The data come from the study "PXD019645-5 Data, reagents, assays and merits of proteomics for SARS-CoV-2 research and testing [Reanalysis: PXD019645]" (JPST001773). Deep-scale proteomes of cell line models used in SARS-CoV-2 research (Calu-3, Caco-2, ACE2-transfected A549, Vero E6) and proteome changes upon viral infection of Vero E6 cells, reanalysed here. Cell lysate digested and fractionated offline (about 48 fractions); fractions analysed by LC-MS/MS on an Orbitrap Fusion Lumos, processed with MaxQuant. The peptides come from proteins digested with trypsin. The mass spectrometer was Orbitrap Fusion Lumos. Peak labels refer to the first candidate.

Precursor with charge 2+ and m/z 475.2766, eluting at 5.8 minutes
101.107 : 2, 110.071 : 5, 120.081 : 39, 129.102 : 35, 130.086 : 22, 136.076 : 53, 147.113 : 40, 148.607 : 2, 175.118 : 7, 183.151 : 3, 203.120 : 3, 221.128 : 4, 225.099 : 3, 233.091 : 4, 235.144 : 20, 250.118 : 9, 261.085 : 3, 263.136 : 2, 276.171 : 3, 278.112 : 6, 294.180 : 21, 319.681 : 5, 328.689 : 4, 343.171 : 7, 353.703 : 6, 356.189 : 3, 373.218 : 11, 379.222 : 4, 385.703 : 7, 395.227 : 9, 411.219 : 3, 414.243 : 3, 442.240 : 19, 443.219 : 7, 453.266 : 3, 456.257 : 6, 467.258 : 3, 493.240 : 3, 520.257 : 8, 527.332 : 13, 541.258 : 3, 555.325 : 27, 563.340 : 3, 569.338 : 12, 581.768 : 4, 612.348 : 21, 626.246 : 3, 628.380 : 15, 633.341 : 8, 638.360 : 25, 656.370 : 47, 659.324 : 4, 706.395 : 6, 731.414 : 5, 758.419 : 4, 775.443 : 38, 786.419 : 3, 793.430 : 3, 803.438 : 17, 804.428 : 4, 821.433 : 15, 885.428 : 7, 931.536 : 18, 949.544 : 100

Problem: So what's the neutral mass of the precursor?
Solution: A neutral mass of 948.539 Da follows from (m/z − 1.00728) × 2.

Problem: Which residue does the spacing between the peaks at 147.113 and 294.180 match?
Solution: The difference is 147.067, which corresponds to phenylalanine (F), residue mass 147.068.

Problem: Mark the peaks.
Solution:
- 147.113: y1
- 294.180: y2
- 395.227: y3
- 343.171: b3
- 442.240: b4
- 555.325: b5
- 656.370: b6
- 328.689: b6 2+
- 803.438: b7
- 129.102: y1-H2O
- 130.086: y1-NH3
- 276.171: y2-H2O
- 638.360: b6-H2O
- 319.681: b6-H2O 2+
- 786.419: b7-NH3
- 414.243: a4
- 527.332: a5
- 628.380: a6
- 775.443: a7
- 949.544: p
- 101.107: immonium K
- 120.081: immonium F

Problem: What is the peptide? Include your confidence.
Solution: RGEVLTFK (99%)